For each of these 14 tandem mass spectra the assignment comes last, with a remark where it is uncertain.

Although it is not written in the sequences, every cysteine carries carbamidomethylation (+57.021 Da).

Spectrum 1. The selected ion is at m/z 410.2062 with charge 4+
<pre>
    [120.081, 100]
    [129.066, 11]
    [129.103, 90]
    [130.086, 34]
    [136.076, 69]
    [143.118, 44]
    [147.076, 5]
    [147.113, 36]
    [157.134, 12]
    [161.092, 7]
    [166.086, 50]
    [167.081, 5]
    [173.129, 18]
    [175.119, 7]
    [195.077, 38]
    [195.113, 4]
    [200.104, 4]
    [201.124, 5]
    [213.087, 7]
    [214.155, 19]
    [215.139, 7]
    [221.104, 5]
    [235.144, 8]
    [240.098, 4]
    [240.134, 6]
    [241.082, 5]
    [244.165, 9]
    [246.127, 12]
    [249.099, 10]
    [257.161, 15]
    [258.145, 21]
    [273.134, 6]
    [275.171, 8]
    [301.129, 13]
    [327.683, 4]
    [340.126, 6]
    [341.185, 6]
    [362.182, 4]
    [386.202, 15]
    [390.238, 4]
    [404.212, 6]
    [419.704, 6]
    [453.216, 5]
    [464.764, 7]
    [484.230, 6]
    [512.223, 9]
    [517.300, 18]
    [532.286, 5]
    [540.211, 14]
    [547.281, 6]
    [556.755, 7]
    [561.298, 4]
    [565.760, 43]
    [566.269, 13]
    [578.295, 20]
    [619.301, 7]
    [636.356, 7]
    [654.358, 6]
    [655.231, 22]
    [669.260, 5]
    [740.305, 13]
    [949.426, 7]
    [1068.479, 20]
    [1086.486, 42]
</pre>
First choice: QEYHQAVQHLEQK - probable
Modifications: none
Calculated monoisotopic mass: 1636.7958 Da
Precursor error: -0.0 ppm
Intensity explained: 34%
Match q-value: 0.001
Observed mass: 1636.796 Da
Assigned peaks: 129.103 y1-H2O; 130.086 y1-NH3; 136.076 immonium Y; 147.113 y1; 240.098 b2-H2O; 241.082 b2-NH3; 257.161 y2-H2O; 258.145 y2-NH3; 275.171 y2; 327.683 y5++; 386.202 y3-H2O; 404.212 y3; 517.300 y4; 532.286 y9-NH3++; 654.358 y5; 669.260 b5-NH3; 740.305 b6-NH3

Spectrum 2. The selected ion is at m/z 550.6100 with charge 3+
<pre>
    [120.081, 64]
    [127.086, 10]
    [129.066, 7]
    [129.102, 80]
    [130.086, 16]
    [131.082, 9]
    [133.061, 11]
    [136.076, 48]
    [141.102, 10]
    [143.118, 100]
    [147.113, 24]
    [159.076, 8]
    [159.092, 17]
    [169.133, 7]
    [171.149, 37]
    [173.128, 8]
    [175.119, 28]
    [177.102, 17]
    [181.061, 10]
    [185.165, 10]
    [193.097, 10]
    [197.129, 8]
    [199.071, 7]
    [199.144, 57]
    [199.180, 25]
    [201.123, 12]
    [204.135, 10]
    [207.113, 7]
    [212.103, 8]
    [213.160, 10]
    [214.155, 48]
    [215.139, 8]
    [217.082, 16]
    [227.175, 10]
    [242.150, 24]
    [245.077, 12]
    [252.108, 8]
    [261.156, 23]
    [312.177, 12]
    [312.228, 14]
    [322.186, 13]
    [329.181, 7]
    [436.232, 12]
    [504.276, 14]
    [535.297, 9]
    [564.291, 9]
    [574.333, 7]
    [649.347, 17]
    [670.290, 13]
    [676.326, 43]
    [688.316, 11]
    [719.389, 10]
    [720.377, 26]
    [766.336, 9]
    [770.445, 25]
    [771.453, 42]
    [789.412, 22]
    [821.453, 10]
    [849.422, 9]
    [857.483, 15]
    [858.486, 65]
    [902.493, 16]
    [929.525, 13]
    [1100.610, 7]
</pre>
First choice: TKEEAELEANNVFR - probable
Modifications: none
Calculated monoisotopic mass: 1648.8057 Da
Precursor error: +1.5 ppm
Intensity explained: 14%
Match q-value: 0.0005
Observed mass: 1648.808 Da
Assigned peaks: 120.081 immonium F; 175.119 y1; 322.186 y2; 535.297 y4; 649.347 y5; 688.316 b6; 720.377 y6; 849.422 y7

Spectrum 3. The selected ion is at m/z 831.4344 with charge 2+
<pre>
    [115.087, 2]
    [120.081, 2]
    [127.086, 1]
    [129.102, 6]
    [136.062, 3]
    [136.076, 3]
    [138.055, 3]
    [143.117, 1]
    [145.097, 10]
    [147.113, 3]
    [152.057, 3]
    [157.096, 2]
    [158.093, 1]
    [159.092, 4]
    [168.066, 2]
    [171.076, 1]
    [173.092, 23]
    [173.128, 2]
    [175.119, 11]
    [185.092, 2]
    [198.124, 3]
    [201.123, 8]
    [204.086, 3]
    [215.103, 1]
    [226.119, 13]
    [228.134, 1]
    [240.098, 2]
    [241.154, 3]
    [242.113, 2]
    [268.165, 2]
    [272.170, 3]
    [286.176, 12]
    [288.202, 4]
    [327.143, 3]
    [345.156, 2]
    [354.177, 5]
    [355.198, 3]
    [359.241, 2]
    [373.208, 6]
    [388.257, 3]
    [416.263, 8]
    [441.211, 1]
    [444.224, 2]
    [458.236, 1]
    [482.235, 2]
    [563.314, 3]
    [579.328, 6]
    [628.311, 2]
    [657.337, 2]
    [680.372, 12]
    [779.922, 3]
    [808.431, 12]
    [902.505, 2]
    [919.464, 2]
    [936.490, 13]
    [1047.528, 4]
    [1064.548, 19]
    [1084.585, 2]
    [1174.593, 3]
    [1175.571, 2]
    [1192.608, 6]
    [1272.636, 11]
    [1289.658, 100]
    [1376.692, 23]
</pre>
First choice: TALSPQQQQTYGAIR - secure
Modifications: none
Calculated monoisotopic mass: 1660.8533 Da
Precursor error: +0.6 ppm
Intensity explained: 82%
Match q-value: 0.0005
Observed mass: 1660.854 Da
Assigned peaks: 136.076 immonium Y; 145.097 a2; 157.096 internal SP-CO; 158.093 y1-NH3; 173.092 b2; 173.128 internal LS-CO; 175.119 y1; 185.092 internal SP; 198.124 internal PQ-CO; 201.123 internal LS; 226.119 internal PQ; 268.165 b3-H2O; 286.176 b3; 288.202 y2; 354.177 internal PQQ; 355.198 b4-H2O; 359.241 y3; 373.208 b4; 416.263 y4; 441.211 internal SPQQ; 482.235 internal PQQQ; 579.328 y5; 680.372 y6; 808.431 y7; 919.464 y8-NH3; 936.490 y8; 1047.528 y9-NH3; 1064.548 y9; 1174.593 y10-H2O; 1175.571 y10-NH3; 1192.608 y10; 1272.636 y11-NH3; 1289.658 y11; 1376.692 y12

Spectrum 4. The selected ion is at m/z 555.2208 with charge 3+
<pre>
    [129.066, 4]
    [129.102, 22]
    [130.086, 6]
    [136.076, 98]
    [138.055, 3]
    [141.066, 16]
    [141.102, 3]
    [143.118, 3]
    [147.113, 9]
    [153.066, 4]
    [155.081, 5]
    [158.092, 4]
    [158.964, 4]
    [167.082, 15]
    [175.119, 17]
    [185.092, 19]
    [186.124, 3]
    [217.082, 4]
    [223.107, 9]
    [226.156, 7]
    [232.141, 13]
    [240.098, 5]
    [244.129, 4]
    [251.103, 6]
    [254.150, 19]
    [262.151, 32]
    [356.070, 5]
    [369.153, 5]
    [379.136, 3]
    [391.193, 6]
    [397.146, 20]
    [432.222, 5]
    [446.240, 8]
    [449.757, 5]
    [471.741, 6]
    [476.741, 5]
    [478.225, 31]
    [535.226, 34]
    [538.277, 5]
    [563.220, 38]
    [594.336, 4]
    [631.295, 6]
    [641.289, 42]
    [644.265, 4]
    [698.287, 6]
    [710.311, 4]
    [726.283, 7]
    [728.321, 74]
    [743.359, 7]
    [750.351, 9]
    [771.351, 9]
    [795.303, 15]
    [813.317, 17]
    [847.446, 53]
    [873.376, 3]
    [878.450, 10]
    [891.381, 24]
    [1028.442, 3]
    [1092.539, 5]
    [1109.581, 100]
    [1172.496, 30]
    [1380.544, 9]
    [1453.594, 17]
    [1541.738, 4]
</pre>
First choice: NDDFQNEFDDYNK - uncertain
Observed mass: 1662.641 Da
Assigned peaks: 129.102 y1-H2O; 130.086 y1-NH3; 136.076 immonium Y; 147.113 y1; 244.129 y2-NH3; 1172.496 y9

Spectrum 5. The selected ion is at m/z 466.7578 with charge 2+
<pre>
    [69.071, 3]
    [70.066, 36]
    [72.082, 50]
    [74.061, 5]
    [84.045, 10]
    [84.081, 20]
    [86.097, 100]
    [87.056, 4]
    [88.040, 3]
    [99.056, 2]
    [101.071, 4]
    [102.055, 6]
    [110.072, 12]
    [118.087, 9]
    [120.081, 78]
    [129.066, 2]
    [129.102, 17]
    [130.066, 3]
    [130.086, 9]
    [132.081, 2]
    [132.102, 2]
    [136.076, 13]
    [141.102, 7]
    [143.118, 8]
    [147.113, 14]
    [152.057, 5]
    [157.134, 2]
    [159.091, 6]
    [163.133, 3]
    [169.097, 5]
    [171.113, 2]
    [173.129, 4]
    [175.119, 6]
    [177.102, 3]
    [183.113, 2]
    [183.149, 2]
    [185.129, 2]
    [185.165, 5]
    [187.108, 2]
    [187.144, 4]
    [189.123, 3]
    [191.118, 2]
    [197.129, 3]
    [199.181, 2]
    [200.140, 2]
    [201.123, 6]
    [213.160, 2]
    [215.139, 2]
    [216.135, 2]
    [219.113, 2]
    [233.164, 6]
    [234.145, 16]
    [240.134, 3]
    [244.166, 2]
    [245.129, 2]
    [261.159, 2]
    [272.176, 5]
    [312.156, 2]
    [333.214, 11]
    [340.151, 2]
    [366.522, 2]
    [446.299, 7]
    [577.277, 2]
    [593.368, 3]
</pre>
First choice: (pyro)-QDLFIVSK - secure
Modifications: cyclisation to pyroglutamate on the N-terminus
Calculated monoisotopic mass: 931.5015 Da
Precursor error: -0.5 ppm
Intensity explained: 66%
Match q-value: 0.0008
Observed mass: 931.501 Da
Assigned peaks: 72.082 immonium V; 84.045 a1; 84.081 immonium K-NH3; 86.097 immonium L/I; 88.040 immonium D; 101.071 immonium Q; 120.081 immonium F; 129.102 y1-H2O; 130.086 y1-NH3; 147.113 y1; 169.097 internal VS-H2O; 185.165 internal IV-CO; 187.108 internal VS; 213.160 internal IV; 215.139 y4-NH3++; 216.135 y2-H2O; 233.164 internal LF-CO; 234.145 y2; 261.159 internal LF; 312.156 a3; 333.214 y3; 340.151 b3; 446.299 y4; 593.368 y5

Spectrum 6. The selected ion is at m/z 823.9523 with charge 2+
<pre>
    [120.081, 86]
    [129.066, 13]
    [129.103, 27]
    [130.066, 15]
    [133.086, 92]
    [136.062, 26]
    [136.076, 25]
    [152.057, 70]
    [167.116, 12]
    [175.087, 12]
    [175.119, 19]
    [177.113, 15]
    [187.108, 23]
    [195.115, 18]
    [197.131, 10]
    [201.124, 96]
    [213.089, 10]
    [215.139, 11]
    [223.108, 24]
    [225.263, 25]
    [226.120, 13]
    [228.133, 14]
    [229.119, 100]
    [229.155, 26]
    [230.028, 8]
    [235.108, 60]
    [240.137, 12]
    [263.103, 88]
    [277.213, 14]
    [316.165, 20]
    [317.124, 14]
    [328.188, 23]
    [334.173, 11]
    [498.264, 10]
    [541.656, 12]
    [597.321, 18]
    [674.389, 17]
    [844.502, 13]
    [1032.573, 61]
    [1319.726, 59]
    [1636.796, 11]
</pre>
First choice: DLVSSLTSGLLTIGDR - probable
Modifications: none
Calculated monoisotopic mass: 1645.8887 Da
Precursor error: +0.8 ppm
Intensity explained: 33%
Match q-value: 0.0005
Observed mass: 1645.890 Da
Assigned peaks: 175.119 y1; 201.124 a2; 229.119 b2; 328.188 b3; 597.321 b6-H2O; 674.389 y6; 844.502 y8; 1032.573 y10; 1319.726 y13

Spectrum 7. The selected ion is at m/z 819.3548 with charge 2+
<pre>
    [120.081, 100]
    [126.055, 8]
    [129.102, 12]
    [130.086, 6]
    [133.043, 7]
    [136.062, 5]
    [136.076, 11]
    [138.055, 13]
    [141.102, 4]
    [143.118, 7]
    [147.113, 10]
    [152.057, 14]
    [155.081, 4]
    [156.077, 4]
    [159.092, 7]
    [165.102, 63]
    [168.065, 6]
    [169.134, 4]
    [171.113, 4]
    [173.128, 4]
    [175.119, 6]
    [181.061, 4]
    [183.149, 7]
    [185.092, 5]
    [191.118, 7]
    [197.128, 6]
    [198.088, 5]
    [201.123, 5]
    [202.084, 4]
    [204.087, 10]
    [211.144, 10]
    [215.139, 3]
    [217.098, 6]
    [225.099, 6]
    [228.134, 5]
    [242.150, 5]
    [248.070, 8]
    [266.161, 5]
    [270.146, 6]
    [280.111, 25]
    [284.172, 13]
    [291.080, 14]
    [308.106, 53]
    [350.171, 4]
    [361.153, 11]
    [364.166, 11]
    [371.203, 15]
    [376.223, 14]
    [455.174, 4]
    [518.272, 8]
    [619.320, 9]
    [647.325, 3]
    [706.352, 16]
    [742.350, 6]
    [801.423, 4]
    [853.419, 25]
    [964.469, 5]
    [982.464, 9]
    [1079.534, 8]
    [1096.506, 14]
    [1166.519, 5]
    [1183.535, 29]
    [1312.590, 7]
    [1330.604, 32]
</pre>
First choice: FCFSNEFSTFSHK - secure
Modifications: only the fixed ones
Calculated monoisotopic mass: 1636.6980 Da
Precursor error: -1.8 ppm
Intensity explained: 55%
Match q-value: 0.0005
Observed mass: 1636.695 Da
Assigned peaks: 120.081 immonium F; 129.102 y1-H2O; 130.086 y1-NH3; 133.043 immonium C(cam); 147.113 y1; 202.084 internal SN; 225.099 internal SH; 266.161 y2-H2O; 280.111 a2; 284.172 y2; 308.106 b2; 371.203 y3; 455.174 b3; 518.272 y4; 619.320 y5; 706.352 y6; 853.419 y7; 982.464 y8; 1096.506 y9; 1166.519 y10-NH3; 1183.535 y10; 1312.590 y11-H2O; 1330.604 y11

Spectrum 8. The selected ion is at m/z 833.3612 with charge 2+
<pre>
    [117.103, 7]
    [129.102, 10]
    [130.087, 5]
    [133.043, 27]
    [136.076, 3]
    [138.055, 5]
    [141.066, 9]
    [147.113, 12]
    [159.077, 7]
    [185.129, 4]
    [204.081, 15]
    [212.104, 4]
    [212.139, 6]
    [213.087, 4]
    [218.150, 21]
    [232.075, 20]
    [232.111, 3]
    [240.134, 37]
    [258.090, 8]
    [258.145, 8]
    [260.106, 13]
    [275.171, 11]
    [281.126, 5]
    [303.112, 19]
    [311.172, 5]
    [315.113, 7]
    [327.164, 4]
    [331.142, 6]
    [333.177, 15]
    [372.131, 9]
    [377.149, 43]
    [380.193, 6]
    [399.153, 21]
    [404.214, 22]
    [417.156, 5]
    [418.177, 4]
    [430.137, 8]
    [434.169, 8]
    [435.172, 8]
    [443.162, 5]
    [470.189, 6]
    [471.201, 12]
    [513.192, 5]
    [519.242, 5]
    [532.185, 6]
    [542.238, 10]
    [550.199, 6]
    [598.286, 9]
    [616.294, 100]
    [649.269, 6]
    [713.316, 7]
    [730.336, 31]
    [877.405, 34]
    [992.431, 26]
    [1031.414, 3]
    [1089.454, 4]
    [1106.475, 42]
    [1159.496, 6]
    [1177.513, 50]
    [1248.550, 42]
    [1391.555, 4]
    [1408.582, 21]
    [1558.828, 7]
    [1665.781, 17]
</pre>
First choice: GTVCAANDFNPDADAK - secure
Modifications: only the fixed ones
Calculated monoisotopic mass: 1664.7100 Da
Precursor error: -1.3 ppm
Intensity explained: 82%
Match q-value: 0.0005
Observed mass: 1664.708 Da
Assigned peaks: 129.102 y1-H2O; 130.087 y1-NH3; 133.043 immonium C(cam); 141.066 b2-H2O; 147.113 y1; 159.077 b2; 204.081 internal CA-CO; 212.104 internal NP; 213.087 internal PD; 218.150 y2; 232.075 internal CA; 232.111 internal VC-CO; 240.134 b3-H2O; 258.145 b3; 260.106 internal VC; 303.112 internal CAA; 331.142 internal VCA; 333.177 y3; 377.149 internal NDF; 399.153 internal PDAD; 404.214 y4; 417.156 internal CAAN; 418.177 b4; 470.189 internal PDADA; 471.201 b5-H2O; 519.242 y5; 542.238 b6-H2O; 598.286 y6-H2O; 616.294 y6; 713.316 y7-NH3; 730.336 y7; 877.405 y8; 992.431 y9; 1089.454 y10-NH3; 1106.475 y10; 1159.496 y11-H2O; 1177.513 y11; 1248.550 y12; 1391.555 y13-NH3; 1408.582 y13

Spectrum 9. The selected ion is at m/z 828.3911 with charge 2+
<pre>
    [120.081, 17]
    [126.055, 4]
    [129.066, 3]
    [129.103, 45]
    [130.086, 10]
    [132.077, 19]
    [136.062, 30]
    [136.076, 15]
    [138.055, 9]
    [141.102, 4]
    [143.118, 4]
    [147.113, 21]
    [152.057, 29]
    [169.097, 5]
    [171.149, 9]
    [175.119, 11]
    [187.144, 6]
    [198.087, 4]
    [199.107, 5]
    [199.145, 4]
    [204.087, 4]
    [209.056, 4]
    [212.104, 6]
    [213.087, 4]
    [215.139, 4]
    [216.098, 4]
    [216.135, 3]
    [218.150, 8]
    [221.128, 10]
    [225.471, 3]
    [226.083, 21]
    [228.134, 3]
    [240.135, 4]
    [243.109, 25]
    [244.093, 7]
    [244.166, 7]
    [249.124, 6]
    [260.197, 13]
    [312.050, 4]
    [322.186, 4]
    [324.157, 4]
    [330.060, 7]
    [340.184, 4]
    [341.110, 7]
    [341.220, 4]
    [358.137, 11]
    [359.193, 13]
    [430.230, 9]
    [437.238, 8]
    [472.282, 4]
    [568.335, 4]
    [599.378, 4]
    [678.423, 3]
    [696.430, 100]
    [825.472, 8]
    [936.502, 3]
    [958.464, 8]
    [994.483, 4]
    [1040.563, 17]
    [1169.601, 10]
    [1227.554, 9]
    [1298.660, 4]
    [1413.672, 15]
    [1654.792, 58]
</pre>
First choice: NQDEESQEPPELLK - secure
Modifications: none
Calculated monoisotopic mass: 1654.7686 Da
Precursor error: -0.6 ppm
Intensity explained: 46%
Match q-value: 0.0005
Observed mass: 1654.768 Da
Assigned peaks: 129.103 y1-H2O; 130.086 y1-NH3; 147.113 y1; 226.083 b2-NH3; 243.109 b2; 260.197 y2; 324.157 internal EPP; 341.110 b3-NH3; 358.137 b3; 437.238 internal PPEL; 599.378 y5; 678.423 y6-H2O; 696.430 y6; 825.472 y7; 936.502 y8-NH3; 1040.563 y9; 1169.601 y10; 1298.660 y11; 1413.672 y12

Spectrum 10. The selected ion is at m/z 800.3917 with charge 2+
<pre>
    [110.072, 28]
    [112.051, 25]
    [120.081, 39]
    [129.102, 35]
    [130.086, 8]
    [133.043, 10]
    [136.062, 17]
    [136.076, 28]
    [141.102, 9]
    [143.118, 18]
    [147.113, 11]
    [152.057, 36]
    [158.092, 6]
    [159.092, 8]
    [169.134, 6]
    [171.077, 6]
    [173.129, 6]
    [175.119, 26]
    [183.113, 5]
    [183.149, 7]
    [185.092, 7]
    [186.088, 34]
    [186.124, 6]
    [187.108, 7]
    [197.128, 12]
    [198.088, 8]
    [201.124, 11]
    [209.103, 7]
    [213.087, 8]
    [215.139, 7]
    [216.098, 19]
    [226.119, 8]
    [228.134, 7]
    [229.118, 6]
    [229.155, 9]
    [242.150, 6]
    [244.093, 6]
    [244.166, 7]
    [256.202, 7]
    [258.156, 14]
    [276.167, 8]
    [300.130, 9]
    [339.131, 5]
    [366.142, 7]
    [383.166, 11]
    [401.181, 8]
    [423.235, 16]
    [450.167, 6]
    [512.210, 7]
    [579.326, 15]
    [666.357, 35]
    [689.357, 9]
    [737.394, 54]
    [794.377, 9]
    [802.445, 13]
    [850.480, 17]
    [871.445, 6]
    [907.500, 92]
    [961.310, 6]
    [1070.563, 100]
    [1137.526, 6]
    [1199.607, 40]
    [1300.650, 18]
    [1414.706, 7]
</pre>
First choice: ANNTEYGLASGVFTR - secure
Modifications: none
Calculated monoisotopic mass: 1598.7689 Da
Precursor error: -0.0 ppm
Intensity explained: 60%
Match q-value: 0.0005
Observed mass: 1598.769 Da
Assigned peaks: 120.081 immonium F; 136.076 immonium Y; 158.092 a2; 175.119 y1; 186.088 b2; 198.088 internal NT-H2O; 216.098 internal NT; 242.150 internal GLA; 258.156 y2-H2O; 276.167 y2; 300.130 b3; 383.166 b4-H2O; 401.181 b4; 423.235 y3; 512.210 b5-H2O; 579.326 y5; 666.357 y6; 737.394 y7; 850.480 y8; 907.500 y9; 1070.563 y10; 1199.607 y11; 1300.650 y12; 1414.706 y13

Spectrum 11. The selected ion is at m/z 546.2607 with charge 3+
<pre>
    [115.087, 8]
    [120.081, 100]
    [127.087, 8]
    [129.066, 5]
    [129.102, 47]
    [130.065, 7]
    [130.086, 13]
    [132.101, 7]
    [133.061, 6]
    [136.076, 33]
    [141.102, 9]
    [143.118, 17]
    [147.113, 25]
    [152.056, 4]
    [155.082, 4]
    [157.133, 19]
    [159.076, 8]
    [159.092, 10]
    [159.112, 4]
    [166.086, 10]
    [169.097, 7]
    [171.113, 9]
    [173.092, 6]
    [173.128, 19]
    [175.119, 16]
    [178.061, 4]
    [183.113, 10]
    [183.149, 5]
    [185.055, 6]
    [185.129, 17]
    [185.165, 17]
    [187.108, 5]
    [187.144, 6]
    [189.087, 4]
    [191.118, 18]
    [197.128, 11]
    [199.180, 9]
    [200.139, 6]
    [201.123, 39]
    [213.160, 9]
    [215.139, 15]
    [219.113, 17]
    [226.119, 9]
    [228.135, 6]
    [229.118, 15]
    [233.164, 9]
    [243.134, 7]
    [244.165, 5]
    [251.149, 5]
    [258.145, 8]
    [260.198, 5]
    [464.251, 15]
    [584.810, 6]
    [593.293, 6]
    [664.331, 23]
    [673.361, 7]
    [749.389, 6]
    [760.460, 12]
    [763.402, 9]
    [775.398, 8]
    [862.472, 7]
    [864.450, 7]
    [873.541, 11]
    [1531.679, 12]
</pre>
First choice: DDNSVELTVAEGPYK - probable
Modifications: none
Calculated monoisotopic mass: 1635.7628 Da
Precursor error: -1.5 ppm
Intensity explained: 22%
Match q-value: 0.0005
Observed mass: 1635.760 Da
Assigned peaks: 129.102 y1-H2O; 130.086 y1-NH3; 136.076 immonium Y; 147.113 y1; 464.251 y4; 593.293 y5; 664.331 y6; 763.402 y7; 864.450 y8

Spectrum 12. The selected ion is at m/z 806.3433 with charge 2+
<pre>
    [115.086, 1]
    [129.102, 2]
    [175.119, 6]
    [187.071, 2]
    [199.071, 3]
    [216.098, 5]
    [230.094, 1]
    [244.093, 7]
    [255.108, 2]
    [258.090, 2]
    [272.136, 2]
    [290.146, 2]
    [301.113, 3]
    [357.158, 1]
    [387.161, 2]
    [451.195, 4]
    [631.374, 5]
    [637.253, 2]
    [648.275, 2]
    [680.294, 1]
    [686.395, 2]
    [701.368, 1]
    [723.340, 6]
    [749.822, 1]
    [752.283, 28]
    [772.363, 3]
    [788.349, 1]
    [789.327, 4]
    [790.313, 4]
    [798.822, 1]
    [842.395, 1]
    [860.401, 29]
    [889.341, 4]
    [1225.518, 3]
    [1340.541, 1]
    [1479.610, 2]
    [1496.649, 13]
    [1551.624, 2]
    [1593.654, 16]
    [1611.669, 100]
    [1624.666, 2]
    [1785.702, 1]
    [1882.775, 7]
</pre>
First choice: DRDYSDHPSGGSYR - secure
Modifications: none
Calculated monoisotopic mass: 1610.6710 Da
Precursor error: +0.7 ppm
Intensity explained: 70%
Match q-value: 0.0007
Observed mass: 1610.672 Da
Assigned peaks: 175.119 y1; 255.108 b2-NH3; 272.136 b2; 387.161 b3; 637.253 b5; 723.340 y7; 752.283 b6; 842.395 y8-H2O; 860.401 y8; 889.341 b7; 1225.518 y11; 1340.541 y12; 1479.610 y13-NH3; 1496.649 y13; 1611.669 precursor

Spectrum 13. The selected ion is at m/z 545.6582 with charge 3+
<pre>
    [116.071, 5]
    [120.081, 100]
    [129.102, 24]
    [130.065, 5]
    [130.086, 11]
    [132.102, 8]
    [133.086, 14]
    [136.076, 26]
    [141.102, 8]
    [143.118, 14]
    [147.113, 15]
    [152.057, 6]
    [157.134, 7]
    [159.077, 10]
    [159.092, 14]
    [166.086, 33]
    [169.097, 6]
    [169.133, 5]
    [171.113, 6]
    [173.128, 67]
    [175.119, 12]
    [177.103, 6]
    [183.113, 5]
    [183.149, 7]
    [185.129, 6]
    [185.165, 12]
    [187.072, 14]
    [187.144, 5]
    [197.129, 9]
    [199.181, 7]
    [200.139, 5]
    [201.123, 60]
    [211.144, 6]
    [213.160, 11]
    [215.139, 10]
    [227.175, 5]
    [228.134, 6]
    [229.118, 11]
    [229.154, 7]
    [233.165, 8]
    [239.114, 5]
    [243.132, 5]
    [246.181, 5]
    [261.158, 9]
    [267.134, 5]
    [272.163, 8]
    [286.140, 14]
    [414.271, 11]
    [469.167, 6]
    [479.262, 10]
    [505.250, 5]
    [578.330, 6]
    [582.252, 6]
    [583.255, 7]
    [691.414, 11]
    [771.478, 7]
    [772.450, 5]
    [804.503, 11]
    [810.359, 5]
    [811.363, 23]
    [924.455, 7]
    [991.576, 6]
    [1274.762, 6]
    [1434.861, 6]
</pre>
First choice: SLALAGIHTPFLPAVK - probable
Modifications: none
Calculated monoisotopic mass: 1633.9556 Da
Precursor error: -1.7 ppm
Intensity explained: 42%
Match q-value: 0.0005
Observed mass: 1633.953 Da
Assigned peaks: 120.081 immonium F; 129.102 y1-H2O; 130.086 y1-NH3; 147.113 y1; 173.128 a2; 183.113 b2-H2O; 201.123 b2; 229.154 y2-NH3; 246.181 y2; 272.163 b3; 414.271 y4; 771.478 y7; 991.576 y9-H2O; 1434.861 y14

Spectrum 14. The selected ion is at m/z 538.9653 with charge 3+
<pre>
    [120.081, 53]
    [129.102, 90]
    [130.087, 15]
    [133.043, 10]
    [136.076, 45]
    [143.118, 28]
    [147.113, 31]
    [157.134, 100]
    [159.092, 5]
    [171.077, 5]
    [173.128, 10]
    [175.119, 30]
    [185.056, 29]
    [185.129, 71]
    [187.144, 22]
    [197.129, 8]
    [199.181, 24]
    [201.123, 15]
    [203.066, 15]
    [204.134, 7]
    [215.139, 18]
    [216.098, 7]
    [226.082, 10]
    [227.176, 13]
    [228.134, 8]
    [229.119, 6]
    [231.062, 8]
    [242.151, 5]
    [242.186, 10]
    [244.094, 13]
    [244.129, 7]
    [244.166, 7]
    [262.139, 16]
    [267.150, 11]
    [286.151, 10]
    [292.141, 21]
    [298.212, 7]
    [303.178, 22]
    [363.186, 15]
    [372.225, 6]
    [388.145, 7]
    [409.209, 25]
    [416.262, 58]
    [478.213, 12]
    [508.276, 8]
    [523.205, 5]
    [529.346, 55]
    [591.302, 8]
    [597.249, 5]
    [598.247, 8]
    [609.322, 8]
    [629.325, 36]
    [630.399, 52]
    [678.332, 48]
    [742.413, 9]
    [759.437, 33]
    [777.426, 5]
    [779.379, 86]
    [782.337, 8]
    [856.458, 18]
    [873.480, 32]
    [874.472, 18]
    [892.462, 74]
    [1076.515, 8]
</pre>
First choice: LKGSNELNETLLQR - secure
Modifications: none
Calculated monoisotopic mass: 1613.8737 Da
Precursor error: +0.2 ppm
Intensity explained: 25%
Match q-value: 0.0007
Observed mass: 1613.874 Da
Assigned peaks: 175.119 y1; 242.186 b2; 286.151 y2-NH3; 303.178 y2; 388.145 internal GSNE; 416.262 y3; 529.346 y4; 629.325 b6; 630.399 y5; 742.413 b7; 759.437 y6; 856.458 b8; 873.480 y7

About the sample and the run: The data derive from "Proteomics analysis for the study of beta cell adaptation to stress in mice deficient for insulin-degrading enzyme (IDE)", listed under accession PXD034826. Biological source: Mus musculus. The study asks how deficiency of insulin-degrading enzyme (IDE) affects protein homeostasis and the unfolded protein response in pancreatic beta cells. Islets from three IDE knockout and three wild-type non-obese diabetic (NOD) mice were compared by label-free proteomics, each sample injected three times. The enzyme used for digestion was trypsin. These spectra were measured on timsTOF. Fragment m/z values are singly charged equivalents where a charge could be assigned, and as recorded otherwise.